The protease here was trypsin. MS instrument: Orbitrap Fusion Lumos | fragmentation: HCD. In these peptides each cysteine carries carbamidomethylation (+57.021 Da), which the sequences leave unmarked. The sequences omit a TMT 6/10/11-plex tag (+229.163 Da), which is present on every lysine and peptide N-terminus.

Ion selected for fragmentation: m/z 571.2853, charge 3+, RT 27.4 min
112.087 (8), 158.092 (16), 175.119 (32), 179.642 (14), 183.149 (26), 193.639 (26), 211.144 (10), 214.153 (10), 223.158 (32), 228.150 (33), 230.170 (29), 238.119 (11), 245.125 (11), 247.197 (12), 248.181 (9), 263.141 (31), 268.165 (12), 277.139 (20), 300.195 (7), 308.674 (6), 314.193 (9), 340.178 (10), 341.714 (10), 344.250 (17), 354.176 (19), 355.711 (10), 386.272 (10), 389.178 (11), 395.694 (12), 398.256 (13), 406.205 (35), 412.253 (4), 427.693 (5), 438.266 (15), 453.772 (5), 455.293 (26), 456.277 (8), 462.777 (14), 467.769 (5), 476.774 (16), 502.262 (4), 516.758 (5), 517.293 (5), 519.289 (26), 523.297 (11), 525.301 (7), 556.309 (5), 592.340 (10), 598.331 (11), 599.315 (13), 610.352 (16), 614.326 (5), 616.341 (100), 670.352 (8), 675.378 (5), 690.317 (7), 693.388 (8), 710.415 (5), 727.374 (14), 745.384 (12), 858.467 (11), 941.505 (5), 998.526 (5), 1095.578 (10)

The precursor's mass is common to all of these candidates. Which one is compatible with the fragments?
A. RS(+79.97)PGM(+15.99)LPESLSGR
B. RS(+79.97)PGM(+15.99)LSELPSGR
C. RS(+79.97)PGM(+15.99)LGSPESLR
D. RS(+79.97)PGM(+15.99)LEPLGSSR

Answer: D (RS(+79.97)PGM(+15.99)LEPLGSSR). Number of matched b and y ions: 9 for A, 8 for B, 8 for C and 12 for D.

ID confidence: near certain, 99%
Peak annotations:
mz,ion
616.341,y6
406.205,y4
228.150,b2-H3PO4^2+
175.119,y1
230.170,cleaved tag
183.149,internal-PL-CO
193.639,b1^2+
519.289,y5
455.293,b2-H3PO4
277.139,b2^2+
354.176,b4^2+
158.092,y1-NH3
727.374,y7-H2O
599.315,y6-NH3
745.384,y7
268.165,internal-PLG
245.125,y2-NH3
598.331,y6-H2O
389.178,y4-NH3
858.467,y8
1095.578,b8-H3PO4
211.144,internal-PL
386.272,b1
112.087,R-NH3 immonium
690.317,b4-NH3
308.674,y6^2+
998.526,b7-H3PO4
941.505,y9-CH4SO
427.693,b5^2+
502.262,y5-NH3